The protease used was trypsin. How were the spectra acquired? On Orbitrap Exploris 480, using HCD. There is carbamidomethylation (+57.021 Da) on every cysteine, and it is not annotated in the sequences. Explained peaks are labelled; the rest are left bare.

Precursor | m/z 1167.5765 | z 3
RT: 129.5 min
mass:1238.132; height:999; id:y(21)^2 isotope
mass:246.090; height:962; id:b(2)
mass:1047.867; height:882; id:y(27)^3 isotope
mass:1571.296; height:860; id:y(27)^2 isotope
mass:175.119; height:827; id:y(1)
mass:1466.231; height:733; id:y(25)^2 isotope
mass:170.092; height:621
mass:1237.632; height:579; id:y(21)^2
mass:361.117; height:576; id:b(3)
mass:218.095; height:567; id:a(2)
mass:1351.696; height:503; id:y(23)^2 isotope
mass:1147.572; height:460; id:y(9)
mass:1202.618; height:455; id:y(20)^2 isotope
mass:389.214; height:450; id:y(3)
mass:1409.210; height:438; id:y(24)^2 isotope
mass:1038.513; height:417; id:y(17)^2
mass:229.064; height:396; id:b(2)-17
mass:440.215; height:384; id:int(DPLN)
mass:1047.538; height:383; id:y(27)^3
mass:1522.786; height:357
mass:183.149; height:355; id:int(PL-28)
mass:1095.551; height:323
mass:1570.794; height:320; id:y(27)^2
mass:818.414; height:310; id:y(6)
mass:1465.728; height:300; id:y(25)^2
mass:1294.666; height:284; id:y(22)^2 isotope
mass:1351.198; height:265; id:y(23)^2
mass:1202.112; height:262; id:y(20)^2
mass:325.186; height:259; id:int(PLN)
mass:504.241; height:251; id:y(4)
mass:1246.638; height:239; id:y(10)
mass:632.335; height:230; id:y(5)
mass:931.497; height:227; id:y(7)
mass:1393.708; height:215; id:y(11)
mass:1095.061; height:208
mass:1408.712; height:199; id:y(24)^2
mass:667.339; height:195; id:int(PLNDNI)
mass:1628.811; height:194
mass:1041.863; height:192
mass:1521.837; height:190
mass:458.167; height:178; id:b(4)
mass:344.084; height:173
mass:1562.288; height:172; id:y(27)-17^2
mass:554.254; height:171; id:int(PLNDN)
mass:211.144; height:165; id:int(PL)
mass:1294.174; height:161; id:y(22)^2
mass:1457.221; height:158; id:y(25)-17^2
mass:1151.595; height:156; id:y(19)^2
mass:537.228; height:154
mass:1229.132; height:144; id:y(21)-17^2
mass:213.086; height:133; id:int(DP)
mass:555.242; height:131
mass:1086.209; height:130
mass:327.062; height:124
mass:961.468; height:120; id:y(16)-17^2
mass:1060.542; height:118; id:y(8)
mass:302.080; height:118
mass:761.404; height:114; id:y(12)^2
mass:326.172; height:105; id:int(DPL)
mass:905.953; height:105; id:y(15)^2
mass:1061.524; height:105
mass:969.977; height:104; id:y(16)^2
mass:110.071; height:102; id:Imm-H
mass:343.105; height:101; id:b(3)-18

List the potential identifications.
NMDPLNDNIATLLHQSSDKFVSELWKDVDR
Probability correct: 0.99
Also possible: none